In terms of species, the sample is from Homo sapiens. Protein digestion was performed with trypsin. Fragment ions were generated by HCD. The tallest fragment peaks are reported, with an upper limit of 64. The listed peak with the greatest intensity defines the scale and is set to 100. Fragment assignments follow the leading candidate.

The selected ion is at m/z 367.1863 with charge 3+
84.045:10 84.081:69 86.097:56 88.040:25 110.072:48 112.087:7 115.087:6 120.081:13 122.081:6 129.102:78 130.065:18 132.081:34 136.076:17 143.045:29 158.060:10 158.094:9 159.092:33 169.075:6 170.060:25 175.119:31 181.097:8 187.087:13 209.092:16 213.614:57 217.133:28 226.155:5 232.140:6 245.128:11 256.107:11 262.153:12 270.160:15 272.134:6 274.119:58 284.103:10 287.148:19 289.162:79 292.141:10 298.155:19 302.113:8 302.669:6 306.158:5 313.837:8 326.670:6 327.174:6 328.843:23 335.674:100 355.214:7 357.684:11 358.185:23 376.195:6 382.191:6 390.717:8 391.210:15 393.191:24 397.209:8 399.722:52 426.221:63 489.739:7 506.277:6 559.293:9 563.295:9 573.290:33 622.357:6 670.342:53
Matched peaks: 84.08 (immonium K-17), 88.04 (a1), 110.07 (immonium H), 112.09 (immonium R-17), 120.08 (immonium F), 158.09 (y1-17), 159.09 (immonium W), 175.12 (y1), 213.61 (y4^2), 217.13 (internal PF-28), 226.16 (internal KP), 232.14 (y2), 245.13 (internal PF), 272.13 (y3-17), 274.12 (a2), 284.10 (b2-18), 287.15 (y5^2), 289.16 (y3), 302.11 (b2), 328.84 (y8^3), 335.67 (y6^2), 391.21 (y7-17^2), 399.72 (y7^2), 426.22 (y4), 573.29 (y5), 670.34 (y6)
What it could be:
  DWKPFHGGR [0.99]
Modified residues: none | Calculated mass: 1098.5359 Da | Explained intensity: 61% | Protein: Ubiquitin carboxyl-terminal hydrolase 42 (USP42, Q9H9J4) | Taxon: Homo sapiens | Observed mass: 1098.537 Da